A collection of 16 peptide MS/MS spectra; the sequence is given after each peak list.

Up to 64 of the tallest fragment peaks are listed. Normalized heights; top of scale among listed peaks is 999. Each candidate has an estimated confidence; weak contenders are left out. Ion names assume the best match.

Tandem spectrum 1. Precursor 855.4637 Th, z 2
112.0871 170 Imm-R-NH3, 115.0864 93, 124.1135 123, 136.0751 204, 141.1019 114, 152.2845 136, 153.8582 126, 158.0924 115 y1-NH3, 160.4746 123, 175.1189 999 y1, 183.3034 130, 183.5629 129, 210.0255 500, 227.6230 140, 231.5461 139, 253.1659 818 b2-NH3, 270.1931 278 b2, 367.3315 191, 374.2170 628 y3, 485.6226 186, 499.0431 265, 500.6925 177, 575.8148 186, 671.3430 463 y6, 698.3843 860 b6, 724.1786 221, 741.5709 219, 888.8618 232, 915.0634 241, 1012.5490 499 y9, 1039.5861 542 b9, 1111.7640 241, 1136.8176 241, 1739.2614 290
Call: LRLEADEVLPAEAQR [90%]
Observed mass: 1708.913 Da

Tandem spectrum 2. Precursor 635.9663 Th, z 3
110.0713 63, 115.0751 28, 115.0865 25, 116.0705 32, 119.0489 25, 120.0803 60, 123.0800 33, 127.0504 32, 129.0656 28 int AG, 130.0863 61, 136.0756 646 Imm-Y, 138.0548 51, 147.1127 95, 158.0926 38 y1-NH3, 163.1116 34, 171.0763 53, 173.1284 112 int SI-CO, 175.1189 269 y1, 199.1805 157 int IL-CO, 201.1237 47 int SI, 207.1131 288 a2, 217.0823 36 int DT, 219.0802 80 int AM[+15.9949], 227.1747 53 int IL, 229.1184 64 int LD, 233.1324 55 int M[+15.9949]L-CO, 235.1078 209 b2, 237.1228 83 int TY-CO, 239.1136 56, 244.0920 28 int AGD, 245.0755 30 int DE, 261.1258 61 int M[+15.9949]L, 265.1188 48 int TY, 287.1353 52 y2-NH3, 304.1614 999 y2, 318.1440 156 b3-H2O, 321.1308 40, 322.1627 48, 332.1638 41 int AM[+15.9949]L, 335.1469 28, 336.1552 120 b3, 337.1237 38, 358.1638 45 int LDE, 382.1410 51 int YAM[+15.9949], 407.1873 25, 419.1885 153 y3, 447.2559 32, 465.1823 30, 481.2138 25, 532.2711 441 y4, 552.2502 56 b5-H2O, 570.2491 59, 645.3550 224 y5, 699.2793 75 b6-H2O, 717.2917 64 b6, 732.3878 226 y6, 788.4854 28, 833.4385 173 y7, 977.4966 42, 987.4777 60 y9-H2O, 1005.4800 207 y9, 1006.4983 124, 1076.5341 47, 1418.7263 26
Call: YATYAM[+15.9949]LAGDTSILDER [99%]
Observed mass: 1904.877 Da

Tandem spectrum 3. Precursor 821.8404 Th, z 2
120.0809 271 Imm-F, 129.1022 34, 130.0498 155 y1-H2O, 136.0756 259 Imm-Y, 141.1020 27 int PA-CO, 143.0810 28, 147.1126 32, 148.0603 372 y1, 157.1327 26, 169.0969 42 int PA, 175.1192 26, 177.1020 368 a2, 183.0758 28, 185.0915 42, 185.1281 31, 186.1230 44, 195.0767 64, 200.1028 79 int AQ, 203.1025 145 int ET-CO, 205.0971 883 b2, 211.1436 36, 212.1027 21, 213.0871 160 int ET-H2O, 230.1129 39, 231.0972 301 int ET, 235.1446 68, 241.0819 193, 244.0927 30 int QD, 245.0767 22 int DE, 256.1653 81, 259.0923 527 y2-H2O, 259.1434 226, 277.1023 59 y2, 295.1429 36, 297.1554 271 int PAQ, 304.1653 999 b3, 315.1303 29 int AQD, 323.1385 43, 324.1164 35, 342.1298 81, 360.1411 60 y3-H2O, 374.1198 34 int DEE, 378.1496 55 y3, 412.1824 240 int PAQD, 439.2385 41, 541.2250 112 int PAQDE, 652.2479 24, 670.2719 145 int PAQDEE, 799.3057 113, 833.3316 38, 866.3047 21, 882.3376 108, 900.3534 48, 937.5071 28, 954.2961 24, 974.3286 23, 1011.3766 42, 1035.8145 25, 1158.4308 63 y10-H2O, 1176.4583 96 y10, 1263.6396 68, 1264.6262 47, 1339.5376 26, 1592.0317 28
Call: GFVYPAQDEEETEE [90%]
Observed mass: 1641.666 Da

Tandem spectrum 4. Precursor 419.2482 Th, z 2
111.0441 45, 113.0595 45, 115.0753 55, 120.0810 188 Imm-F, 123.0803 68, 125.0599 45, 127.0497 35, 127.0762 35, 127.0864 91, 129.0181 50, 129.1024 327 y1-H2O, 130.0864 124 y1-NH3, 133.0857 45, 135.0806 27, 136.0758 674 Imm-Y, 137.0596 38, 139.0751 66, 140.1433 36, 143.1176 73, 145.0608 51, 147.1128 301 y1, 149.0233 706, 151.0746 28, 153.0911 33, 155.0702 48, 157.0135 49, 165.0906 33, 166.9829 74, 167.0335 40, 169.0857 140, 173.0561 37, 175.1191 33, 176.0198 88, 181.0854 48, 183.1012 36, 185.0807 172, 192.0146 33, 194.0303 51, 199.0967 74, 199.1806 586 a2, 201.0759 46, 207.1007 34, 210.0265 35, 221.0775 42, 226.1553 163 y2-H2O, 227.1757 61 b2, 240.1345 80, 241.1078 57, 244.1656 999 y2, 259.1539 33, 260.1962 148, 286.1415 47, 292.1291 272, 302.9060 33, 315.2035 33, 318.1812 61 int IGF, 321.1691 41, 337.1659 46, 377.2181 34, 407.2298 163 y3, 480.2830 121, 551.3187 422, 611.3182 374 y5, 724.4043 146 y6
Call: IIGFYPK [98%]
Observed mass: 836.482 Da

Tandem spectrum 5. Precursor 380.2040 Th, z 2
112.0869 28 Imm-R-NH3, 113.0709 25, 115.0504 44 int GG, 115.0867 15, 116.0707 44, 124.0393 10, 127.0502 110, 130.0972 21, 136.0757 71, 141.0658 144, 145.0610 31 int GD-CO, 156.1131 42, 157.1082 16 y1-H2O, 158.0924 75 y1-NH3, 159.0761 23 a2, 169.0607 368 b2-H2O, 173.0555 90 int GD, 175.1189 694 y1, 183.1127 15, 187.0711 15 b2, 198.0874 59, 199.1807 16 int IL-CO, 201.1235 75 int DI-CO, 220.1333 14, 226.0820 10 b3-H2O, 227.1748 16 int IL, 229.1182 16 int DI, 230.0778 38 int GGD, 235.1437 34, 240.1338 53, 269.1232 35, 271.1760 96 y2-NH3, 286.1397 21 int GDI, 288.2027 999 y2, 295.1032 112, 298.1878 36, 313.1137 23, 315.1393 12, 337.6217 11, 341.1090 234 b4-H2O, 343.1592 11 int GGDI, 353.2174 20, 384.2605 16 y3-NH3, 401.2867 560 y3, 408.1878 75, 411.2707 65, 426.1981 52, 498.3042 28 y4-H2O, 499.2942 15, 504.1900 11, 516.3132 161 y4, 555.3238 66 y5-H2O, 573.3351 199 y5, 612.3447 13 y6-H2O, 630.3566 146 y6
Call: EGGDILR [99%]
Observed mass: 758.393 Da

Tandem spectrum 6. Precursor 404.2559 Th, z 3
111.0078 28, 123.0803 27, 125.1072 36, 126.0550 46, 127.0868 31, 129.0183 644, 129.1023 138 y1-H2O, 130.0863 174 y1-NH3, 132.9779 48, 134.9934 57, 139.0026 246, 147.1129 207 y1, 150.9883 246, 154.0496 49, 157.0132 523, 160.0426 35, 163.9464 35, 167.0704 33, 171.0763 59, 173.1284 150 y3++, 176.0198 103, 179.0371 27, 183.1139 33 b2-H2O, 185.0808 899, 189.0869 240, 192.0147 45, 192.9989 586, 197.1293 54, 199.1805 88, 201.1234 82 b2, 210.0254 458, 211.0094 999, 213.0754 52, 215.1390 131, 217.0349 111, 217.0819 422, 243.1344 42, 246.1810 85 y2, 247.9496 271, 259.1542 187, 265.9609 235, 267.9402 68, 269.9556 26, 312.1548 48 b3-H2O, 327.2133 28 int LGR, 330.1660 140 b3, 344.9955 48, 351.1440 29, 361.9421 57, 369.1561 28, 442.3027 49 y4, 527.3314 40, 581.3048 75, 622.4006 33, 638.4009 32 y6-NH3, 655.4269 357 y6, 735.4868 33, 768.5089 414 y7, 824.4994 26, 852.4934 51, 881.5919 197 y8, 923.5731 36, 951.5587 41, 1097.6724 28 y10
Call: LSELLGRPVVK [99%]
Observed mass: 1209.746 Da

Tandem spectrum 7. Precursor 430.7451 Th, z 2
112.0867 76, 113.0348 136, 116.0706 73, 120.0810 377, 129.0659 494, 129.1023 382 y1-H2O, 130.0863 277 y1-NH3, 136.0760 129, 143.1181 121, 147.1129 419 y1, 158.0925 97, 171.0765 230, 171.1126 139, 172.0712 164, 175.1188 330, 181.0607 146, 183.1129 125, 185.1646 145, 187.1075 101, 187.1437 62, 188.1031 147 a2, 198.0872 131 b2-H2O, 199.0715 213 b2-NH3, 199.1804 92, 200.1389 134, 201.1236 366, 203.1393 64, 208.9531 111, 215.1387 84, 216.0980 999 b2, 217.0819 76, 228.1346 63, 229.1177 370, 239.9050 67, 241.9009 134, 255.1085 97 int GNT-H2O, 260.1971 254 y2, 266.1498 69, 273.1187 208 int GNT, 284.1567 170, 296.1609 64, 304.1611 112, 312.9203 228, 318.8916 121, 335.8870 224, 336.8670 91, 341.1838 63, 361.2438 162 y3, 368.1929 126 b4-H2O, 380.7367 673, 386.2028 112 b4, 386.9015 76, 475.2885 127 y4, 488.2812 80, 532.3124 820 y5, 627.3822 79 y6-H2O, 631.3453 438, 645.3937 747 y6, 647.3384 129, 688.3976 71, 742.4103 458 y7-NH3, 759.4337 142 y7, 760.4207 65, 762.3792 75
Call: TNLGNTLK [99%]
Observed mass: 859.476 Da

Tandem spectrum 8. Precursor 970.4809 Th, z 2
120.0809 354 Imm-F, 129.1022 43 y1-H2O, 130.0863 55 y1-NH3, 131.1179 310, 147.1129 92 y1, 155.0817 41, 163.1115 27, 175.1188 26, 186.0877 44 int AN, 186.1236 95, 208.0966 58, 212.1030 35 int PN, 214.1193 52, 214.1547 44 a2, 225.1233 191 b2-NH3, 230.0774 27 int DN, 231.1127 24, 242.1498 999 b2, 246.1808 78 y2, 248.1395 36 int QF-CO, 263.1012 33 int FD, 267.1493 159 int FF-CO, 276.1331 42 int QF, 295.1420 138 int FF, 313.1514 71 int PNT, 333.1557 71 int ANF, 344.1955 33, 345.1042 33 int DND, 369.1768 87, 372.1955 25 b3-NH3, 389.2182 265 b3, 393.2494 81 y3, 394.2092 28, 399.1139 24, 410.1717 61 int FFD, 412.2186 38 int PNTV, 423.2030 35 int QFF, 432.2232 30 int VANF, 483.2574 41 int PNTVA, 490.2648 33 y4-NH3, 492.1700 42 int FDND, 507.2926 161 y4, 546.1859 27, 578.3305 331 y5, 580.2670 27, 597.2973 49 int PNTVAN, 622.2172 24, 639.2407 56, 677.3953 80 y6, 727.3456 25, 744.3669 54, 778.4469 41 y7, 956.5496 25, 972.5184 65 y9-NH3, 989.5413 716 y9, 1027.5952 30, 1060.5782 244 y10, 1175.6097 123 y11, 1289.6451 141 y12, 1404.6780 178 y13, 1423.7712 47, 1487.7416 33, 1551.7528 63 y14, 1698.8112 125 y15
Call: LQFFDNDAPNTVANFVK [99%]
Observed mass: 1938.947 Da

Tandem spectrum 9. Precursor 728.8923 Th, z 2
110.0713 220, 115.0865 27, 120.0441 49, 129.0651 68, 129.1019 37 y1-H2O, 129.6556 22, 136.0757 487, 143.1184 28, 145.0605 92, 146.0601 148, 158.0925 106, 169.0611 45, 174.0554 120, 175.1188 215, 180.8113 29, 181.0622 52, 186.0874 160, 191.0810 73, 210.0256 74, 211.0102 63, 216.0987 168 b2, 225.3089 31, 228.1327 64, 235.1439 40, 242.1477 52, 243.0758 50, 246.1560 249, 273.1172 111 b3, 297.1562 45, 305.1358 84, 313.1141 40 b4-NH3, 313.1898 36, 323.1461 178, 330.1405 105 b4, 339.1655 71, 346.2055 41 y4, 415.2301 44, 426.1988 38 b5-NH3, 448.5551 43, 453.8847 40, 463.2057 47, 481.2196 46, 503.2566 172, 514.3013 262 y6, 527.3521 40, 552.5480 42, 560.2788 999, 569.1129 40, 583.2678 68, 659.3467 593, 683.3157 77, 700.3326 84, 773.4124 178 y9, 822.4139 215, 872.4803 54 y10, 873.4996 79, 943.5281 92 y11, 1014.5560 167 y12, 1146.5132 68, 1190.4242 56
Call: SQGGIAAVSATPAGAAK [99%]
Observed mass: 1455.770 Da

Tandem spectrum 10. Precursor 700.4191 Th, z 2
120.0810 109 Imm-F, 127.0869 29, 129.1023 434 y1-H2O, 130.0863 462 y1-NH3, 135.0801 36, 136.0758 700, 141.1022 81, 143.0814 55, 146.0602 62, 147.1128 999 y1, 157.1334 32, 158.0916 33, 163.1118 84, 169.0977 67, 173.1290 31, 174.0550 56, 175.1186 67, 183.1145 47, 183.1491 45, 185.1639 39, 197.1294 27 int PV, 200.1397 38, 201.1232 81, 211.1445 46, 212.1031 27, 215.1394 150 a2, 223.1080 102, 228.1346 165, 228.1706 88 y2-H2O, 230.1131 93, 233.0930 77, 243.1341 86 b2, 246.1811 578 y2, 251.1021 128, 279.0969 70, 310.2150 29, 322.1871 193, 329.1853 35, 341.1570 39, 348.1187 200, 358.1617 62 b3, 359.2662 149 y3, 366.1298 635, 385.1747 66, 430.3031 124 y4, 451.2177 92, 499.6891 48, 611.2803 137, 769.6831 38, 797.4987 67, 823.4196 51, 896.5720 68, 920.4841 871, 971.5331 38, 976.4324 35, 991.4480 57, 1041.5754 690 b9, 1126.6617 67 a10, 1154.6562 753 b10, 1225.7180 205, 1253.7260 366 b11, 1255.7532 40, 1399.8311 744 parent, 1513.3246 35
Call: LEDIRFPVALVK [98%]
Observed mass: 1398.824 Da

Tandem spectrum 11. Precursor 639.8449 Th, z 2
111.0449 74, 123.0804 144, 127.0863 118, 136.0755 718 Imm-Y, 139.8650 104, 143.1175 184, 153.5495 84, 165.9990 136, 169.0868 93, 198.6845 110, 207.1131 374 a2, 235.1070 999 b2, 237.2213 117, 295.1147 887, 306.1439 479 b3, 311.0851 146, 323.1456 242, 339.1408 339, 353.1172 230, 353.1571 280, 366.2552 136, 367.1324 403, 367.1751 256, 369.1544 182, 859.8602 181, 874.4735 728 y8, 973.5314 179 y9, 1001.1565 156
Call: YAAVSQLSNLGR [90%]
Observed mass: 1277.675 Da

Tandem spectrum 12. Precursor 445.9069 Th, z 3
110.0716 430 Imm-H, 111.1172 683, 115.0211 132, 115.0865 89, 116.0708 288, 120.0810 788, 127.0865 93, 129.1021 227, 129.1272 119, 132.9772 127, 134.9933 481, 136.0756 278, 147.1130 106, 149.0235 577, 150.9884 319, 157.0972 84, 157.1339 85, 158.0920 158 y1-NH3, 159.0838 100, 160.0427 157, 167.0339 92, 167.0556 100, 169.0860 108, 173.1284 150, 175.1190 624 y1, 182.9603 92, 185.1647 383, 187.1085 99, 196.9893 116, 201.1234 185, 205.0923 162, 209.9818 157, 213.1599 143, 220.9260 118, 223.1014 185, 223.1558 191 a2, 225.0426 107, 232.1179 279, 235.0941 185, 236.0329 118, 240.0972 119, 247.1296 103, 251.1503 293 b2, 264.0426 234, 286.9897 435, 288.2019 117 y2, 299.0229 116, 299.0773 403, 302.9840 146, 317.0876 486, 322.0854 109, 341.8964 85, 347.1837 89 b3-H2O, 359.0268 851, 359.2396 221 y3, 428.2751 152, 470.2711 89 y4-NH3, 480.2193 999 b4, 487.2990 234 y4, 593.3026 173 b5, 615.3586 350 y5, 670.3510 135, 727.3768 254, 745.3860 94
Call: HLNDLQQQALR [90%]
Observed mass: 1334.699 Da

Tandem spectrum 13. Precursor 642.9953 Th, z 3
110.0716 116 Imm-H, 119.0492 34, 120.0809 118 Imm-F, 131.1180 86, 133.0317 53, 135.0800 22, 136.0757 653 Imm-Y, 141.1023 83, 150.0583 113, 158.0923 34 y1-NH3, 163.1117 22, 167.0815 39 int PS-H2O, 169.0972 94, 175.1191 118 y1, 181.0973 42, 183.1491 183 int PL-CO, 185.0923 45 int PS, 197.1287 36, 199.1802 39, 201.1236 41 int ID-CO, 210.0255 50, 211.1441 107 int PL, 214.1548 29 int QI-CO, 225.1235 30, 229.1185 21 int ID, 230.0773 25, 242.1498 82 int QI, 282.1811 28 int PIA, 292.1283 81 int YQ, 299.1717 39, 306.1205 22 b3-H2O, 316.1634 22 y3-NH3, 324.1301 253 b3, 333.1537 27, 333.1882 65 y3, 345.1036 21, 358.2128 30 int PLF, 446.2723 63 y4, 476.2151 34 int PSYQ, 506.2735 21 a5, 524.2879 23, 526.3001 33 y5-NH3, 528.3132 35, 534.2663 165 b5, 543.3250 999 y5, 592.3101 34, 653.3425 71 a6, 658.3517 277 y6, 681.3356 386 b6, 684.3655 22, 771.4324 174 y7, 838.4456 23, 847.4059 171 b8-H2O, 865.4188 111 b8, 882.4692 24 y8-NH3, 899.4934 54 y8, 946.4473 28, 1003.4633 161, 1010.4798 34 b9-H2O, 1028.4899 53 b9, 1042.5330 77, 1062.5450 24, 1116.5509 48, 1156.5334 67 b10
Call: DAHPLFPSYQIDPIASR [99%]
Observed mass: 1925.964 Da

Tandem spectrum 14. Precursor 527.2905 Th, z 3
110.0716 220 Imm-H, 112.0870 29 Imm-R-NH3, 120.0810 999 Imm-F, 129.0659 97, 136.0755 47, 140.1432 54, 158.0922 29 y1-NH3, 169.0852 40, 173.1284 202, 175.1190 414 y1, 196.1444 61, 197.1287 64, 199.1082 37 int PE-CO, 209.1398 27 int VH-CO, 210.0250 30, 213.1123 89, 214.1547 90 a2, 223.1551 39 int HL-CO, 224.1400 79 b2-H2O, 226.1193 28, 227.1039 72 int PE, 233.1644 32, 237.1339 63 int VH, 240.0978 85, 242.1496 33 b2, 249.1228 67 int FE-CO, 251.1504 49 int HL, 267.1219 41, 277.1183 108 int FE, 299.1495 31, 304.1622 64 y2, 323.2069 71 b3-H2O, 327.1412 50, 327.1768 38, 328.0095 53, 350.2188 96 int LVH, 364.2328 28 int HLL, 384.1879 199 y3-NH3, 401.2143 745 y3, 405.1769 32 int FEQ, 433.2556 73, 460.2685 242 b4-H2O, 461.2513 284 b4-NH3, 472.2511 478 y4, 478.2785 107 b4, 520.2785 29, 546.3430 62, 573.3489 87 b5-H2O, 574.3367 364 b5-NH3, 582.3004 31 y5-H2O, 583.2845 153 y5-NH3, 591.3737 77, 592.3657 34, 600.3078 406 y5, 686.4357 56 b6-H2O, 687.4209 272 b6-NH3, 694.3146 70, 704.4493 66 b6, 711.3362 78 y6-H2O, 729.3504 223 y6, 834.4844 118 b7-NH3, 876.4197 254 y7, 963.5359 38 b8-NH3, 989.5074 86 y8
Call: QLVHLLFEQAPER [99%]
Observed mass: 1578.850 Da

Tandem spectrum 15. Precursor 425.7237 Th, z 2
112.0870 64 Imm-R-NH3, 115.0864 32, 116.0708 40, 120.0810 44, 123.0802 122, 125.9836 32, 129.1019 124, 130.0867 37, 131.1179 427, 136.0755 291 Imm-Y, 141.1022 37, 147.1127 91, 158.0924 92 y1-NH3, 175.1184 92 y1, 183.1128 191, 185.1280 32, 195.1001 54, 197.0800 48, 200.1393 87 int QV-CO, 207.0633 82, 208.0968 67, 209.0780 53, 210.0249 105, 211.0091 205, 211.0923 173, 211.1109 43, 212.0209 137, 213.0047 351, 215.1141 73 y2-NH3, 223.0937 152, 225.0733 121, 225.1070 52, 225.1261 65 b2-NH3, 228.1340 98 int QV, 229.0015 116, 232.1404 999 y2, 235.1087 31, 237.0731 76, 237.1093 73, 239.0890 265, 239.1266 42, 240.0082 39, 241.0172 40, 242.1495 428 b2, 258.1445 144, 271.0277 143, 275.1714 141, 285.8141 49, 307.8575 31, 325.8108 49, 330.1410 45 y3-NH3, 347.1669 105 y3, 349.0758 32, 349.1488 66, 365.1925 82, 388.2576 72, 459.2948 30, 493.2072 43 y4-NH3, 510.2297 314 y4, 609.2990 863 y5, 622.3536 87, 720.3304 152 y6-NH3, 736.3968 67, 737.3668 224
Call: IQVYDGR [99%]
Observed mass: 849.433 Da

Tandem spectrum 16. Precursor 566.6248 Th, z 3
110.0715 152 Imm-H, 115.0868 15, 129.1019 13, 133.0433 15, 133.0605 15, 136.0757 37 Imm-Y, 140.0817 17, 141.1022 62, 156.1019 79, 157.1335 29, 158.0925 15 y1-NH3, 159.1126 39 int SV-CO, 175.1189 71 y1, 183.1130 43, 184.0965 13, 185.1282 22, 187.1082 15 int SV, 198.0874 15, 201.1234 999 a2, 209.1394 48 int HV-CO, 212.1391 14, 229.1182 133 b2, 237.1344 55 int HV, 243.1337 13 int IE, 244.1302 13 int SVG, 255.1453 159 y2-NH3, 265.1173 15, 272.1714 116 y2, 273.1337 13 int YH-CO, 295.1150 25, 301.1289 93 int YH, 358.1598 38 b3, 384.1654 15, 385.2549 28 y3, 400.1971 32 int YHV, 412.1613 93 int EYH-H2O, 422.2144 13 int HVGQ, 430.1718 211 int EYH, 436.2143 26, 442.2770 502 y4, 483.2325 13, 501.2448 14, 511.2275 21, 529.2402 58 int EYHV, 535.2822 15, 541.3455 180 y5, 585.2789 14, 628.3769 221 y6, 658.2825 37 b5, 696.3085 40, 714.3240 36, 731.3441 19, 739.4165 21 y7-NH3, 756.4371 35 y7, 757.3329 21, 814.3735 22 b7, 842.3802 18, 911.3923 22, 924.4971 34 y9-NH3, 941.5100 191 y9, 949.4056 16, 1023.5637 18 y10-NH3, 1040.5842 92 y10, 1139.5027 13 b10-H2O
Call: DIEYHVGQQSVGLPR [99%]
Observed mass: 1696.853 Da

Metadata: In terms of species, the sample is from Synechococcus elongatus PCC 7942 = FACHB-805. Enzymatic digestion was performed using trypsin. Spectra from Q Exactive. Processing: isotope clusters collapsed and converted to charge 1; other peaks left as measured.